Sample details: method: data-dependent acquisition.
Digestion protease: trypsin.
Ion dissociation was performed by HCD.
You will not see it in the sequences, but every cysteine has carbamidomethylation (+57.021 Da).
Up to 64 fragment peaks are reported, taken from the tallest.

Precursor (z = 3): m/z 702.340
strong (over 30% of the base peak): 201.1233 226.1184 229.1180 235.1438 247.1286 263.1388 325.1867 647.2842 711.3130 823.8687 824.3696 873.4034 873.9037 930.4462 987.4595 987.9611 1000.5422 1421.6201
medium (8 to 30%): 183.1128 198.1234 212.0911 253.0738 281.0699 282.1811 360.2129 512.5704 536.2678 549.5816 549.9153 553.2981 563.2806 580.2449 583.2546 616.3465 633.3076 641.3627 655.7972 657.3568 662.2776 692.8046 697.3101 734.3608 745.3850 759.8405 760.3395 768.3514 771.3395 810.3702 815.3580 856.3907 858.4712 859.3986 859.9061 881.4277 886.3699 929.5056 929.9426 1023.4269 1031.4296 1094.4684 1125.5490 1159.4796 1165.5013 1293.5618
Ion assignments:
* 247.1286 = y2 +DI
* 360.2129 = y3 +L
* 263.1388 = b2 +VY
* 771.3395 = b7
* 886.3699 = b8 +N(deam)
* 1023.4269 = b9 +H
* 1094.4684 = b10 +A
* 1165.5013 = b11 +A
* 583.2546 = b11++
* 1293.5618 = b12 +Q
* 647.2842 = b12++
* 1421.6201 = b13 +Q
* 711.3130 = b13++
* 759.8405 = b14++ +P
* 823.8687 = b15++ +Q
* 873.4034 = b16++ +V
* 929.9426 = b17++ +L
* 987.4595 = b18++ +D
* 229.1180 = y2-H2O
* 815.3580 = b15-NH3++
* 235.1438 = a2
* 198.1234 = internal QP-CO
* 226.1184 = internal QP
* 325.1867 = internal PQV
* 553.2981 = internal PQVLD
* 760.3395 = b14++ M+1
* 824.3696 = b15++ M+1
* 873.9037 = b16++ M+1
* 930.4462 = b17++ M+1
* 987.9611 = b18++ M+1
Leading candidate: VYAGNEHN(deam)HAAQQPQVLDI (favoured); or VYAGN(deam)EHNHAAQQPQVLDI (outside chance)
The doubt is over which residue is modified.
Observed mass: 2103.998 Da